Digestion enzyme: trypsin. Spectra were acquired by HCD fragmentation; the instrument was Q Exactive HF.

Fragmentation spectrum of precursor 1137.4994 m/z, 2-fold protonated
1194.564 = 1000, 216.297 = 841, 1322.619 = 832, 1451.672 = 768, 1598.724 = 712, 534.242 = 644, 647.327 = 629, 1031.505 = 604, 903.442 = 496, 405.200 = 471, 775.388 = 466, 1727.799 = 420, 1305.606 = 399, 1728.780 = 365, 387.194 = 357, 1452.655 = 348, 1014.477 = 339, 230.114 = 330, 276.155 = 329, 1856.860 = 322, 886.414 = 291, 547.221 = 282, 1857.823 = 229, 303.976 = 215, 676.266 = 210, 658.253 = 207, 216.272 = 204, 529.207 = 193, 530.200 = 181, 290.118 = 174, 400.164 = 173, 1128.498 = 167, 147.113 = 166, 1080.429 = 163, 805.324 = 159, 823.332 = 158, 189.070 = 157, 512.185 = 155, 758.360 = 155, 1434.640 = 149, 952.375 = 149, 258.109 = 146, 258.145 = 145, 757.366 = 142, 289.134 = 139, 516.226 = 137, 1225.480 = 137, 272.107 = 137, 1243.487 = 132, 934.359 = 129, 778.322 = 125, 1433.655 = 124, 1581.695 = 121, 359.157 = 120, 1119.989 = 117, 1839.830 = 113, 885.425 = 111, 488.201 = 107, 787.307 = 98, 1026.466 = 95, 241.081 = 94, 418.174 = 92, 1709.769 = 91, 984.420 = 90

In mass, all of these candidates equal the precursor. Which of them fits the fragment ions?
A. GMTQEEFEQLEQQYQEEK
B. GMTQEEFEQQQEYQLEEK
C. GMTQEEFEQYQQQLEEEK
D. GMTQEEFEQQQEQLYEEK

C

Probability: 99%
Peak assignments: 147.113 -> y1, 189.070 -> b2, 230.114 -> internal-TQ, 258.109 -> internal-QE, 258.145 -> y2-H2O, 272.107 -> b3-H2O, 276.155 -> y2, 290.118 -> b3, 359.157 -> internal-TQE, 387.194 -> y3-H2O, 400.164 -> b4-H2O, 405.200 -> y3, 418.174 -> b4, 488.201 -> internal-TQEE, 516.226 -> y4-H2O, 529.207 -> b5-H2O, 530.200 -> b5-NH3, 534.242 -> y4, 547.221 -> b5, 647.327 -> y5, 658.253 -> b6-H2O, 676.266 -> b6, 757.366 -> y6-H2O, 758.360 -> y6-NH3, 775.388 -> y6, 805.324 -> b7-H2O, 823.332 -> b7, 885.425 -> y7-H2O, 886.414 -> y7-NH3, 903.442 -> y7, 934.359 -> b8-H2O, 952.375 -> b8, 984.420 -> y15-NH3++, 1014.477 -> y8-NH3, 1031.505 -> y8, 1080.429 -> b9, 1128.498 -> p-H2O++, 1194.564 -> y9, 1225.480 -> b10-H2O, 1243.487 -> b10, 1305.606 -> y10-NH3, 1322.619 -> y10, 1433.655 -> y11-H2O, 1434.640 -> y11-NH3, 1451.672 -> y11, 1581.695 -> y12-NH3, 1598.724 -> y12, 1709.769 -> y13-H2O, 1727.799 -> y13